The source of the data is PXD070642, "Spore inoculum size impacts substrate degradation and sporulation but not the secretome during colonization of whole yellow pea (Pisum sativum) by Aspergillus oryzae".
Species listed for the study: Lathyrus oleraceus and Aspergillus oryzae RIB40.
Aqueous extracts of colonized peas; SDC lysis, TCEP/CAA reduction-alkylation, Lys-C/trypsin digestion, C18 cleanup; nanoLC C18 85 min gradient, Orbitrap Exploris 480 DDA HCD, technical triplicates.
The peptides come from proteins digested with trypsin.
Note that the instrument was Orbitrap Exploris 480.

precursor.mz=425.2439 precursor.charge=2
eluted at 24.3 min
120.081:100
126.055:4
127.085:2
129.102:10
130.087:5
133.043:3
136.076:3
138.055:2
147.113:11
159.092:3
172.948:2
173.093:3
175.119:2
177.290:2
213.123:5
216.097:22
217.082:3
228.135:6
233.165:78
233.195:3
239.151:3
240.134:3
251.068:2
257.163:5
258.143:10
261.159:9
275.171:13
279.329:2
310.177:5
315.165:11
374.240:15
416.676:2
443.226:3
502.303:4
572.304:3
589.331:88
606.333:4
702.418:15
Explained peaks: 120.081 (F immonium); 129.102 (y1-H2O); 130.087 (y1-NH3); 147.113 (y1); 216.097 (SQ internal); 228.135 (QV internal); 233.165 (a2); 257.163 (y2-H2O); 258.143 (y2-NH3); 261.159 (b2); 275.171 (y2); 315.165 (SQV internal); 374.240 (y3); 443.226 (SQVQ internal); 502.303 (y4); 572.304 (y5-NH3); 589.331 (y5); 702.418 (y6)
Match: FISQVQK, confident
Mods: none
Chemical formula: C39H64N10O11
Error: -2.8 ppm
Backbone bonds with an ion: 6 of 6
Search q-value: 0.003
Order not fixed by the main ion series: none